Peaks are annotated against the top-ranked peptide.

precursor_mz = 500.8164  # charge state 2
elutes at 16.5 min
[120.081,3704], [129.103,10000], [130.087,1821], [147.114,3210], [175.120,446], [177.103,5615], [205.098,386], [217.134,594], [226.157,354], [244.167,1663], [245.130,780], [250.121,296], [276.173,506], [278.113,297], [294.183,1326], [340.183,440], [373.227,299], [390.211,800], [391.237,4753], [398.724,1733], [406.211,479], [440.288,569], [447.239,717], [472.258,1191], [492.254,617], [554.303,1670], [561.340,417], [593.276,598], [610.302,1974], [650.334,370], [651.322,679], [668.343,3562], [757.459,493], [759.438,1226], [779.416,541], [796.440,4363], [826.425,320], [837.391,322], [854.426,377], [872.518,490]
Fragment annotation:
- 147.114: y1 +K
- 244.167: y2 +P
- 440.288: y4 +PV
- 759.438: y7 +YGV
- 872.518: y8 +I
- 561.340: b5
- 757.459: b7 +PV
- 129.103: y1-H2O
- 130.087: y1-NH3
- 226.157: y2-H2O
Peptide matches:
* KIYGVPVPK (0.99)
PTMs: none; Monoisotopic mass: 999.6117 Da; Mass error: +6.5 ppm; Explained intensity: 34%; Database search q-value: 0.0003; Protein: Aminotransferase (C3Y92_19775, A0A4P6HQE7); Order not shown by the fragments: Y3-V5, P6-V7
Apparently also in the isolation window: GFKNYPFK/2 at m/z 500.77, with b2 205.098, y2 294.183, y3 391.237, b4 447.239, b5 610.302, y5 668.343, y6 796.440, b7 854.426

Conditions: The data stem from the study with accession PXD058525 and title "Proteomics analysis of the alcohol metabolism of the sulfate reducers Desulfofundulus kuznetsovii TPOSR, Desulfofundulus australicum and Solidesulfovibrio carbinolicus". Sample details: material: cells; genotype: wild type; treatment: electron donor: ethanol; dose: 20 mM; medium: sulfate basal medium with cobalt and vitamin B12; time: mid-exponential phase. The proteins were cleaved with trypsin. The fragmentation method was HCD, and the measurements were made on Orbitrap Exploris 480.